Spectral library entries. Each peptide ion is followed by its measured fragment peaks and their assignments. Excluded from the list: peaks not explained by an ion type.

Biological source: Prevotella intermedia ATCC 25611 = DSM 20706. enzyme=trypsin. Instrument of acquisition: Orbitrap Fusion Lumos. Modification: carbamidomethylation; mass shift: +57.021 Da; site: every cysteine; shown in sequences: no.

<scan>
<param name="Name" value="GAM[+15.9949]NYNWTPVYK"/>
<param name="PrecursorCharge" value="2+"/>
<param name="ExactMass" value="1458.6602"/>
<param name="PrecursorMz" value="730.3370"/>
<x>101.071 129.065 129.102 130.086 136.075 147.113 169.134 197.128 199.107 212.103 262.086 276.102 292.165 310.176 360.192 373.117 390.145 506.298 553.208 607.345 793.425 907.467 1070.533 1184.570</x>
<height>96 53 674 186 482 426 95 146 68 61 80 176 55 544 90 80 87 999 69 236 151 274 124 108</height>
<ion>"a2" "b2" "y1-18" "y1-17" "Imm-Y" "y1" "internal PV-28" "internal PV" "internal TP" "b3-64" "internal M[+15.9949]N" "b3" "y2-18" "y2" "internal PVY" "b4-17" "b4" "y4" "b5" "y5" "y6" "y7" "y8" "y9"</ion>
</scan>
Chance of being right: 99%

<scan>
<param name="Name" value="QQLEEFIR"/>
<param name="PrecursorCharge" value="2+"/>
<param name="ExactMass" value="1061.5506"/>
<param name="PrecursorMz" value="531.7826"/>
<x>84.045 86.097 101.071 102.055 120.081 158.093 175.120 215.141 239.116 240.100 243.136 257.126 259.095 288.205 353.185 435.275 522.782 546.305 564.320 610.284 675.351 693.363 757.355 806.448</x>
<height>94 999 100 43 159 48 311 128 147 223 138 52 41 63 90 207 686 38 366 39 133 452 39 583</height>
<ion>"Imm-E-18" "Imm-L/I" "a1" "Imm-E" "Imm-F" "y1-17" "y1" "internal LE-28" "b2-18" "b2-17" "internal LE" "b2" "internal EE" "y2" "b3-17" "y3" "precursor-18(2+)" "y4-18" "y4" "b5-18" "y5-18" "y5" "b6-18" "y6"</ion>
</scan>
Chance of being right: 99%

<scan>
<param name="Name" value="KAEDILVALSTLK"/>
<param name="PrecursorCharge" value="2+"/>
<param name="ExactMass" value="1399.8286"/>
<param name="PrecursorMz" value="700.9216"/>
<x>101.107 102.055 129.102 130.086 147.113 200.139 260.197 298.104 312.155 316.114 329.182 361.245 420.746 426.199 429.199 444.209 448.277 529.299 557.294 561.362 632.399 670.379 692.413 731.468 769.447 840.484 844.552 953.569 957.635 1072.663 1201.705 1272.742</x>
<height>111 93 999 211 462 206 191 101 91 125 175 173 107 89 93 269 353 104 179 150 445 163 159 333 266 302 424 149 212 206 313 373</height>
<ion>"a1" "Imm-E" "y1-18" "y1-17" "y1" "b2" "y2" "internal AED-18" "b3-17" "internal AED" "b3" "y3" "b8(2+)" "b4-18" "internal AEDI" "b4" "y4" "a5" "b5" "y5" "y6" "b6" "precursor-17(2+)" "y7" "b7" "b8" "y8" "b9" "y9" "y10" "y11" "y12"</ion>
</scan>
Chance of being right: 99%